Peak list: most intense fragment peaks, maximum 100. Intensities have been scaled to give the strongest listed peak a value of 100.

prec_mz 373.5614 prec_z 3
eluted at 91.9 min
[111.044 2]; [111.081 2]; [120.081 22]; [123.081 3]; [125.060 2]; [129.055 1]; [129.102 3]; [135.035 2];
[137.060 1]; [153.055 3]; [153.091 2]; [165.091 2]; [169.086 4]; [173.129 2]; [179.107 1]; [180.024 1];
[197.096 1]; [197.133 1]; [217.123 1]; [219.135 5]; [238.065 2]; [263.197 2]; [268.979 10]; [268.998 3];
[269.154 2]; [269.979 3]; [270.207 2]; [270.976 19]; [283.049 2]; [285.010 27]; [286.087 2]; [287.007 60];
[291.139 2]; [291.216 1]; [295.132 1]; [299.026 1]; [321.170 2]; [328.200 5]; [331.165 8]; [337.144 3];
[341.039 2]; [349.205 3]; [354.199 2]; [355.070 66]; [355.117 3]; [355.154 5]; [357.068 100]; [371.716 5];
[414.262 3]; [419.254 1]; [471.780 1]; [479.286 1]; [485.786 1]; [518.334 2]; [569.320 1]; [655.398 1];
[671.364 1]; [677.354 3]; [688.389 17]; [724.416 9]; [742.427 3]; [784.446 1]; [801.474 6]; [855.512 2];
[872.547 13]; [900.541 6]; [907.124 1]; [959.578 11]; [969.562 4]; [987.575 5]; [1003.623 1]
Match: KYLLHSLVF-[Amidated] (0.60) / LSLSTSVLVSL (0.20)
The fragments do not clearly separate these candidates.
Peaks accounted for, assuming the first: 414.262 -> y7²⁺; 518.334 -> b4; 655.398 -> b5; 328.200 -> b5²⁺; 742.427 -> b6; 371.716 -> b6²⁺; 855.512 -> b7; 724.416 -> b6-H2O; 419.254 -> b7-H2O²⁺; 120.081 -> F immonium

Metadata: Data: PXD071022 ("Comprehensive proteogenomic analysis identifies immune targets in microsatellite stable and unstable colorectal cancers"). The origin of the sample is Homo sapiens. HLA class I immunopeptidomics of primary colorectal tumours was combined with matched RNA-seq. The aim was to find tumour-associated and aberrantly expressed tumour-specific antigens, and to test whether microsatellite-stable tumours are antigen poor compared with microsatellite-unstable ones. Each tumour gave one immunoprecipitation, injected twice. Experimental condition: material: primary tumor tissue (colon); clinical group: mucinous adenocarcinoma; extract: HLA class I peptides (W6/32 immunoprecipitation). Protease digestion: not performed. Source instrument: Orbitrap Ascend.